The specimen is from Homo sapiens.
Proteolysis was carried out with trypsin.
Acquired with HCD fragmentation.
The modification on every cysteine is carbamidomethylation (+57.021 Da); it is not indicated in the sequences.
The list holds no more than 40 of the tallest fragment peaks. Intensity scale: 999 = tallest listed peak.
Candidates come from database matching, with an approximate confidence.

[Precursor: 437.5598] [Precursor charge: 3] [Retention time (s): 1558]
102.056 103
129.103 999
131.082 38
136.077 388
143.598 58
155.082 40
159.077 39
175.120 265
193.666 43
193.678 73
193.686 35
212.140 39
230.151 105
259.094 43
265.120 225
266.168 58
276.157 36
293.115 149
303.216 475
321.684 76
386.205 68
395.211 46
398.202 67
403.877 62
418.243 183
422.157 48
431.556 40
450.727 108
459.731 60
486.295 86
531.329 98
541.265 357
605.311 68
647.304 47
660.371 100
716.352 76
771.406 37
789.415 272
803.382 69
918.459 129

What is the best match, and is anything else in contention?
TKYEEEIN(deam)KR
Reliability: high

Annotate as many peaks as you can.
m/z 102.056: E immonium
m/z 136.077: Y immonium
m/z 143.598: y2-NH3(2+)
m/z 175.120: y1
m/z 212.140: b2-H2O
m/z 230.151: b2
m/z 259.094: internal EE
m/z 265.120: internal YE-CO
m/z 266.168: y4(2+)
m/z 293.115: internal YE
m/z 303.216: y2
m/z 321.684: y5-H2O(2+)
m/z 386.205: y6-H2O(2+)
m/z 395.211: y6(2+)
m/z 403.877: y9(3+)
m/z 418.243: y3
m/z 422.157: internal YEE
m/z 431.556: p-H2O(3+)
m/z 450.727: y7-H2O(2+)
m/z 459.731: y7(2+)
m/z 531.329: y4
m/z 541.265: y8(2+)
m/z 605.311: y9(2+)
m/z 660.371: y5
m/z 771.406: y6-H2O
m/z 789.415: y6
m/z 918.459: y7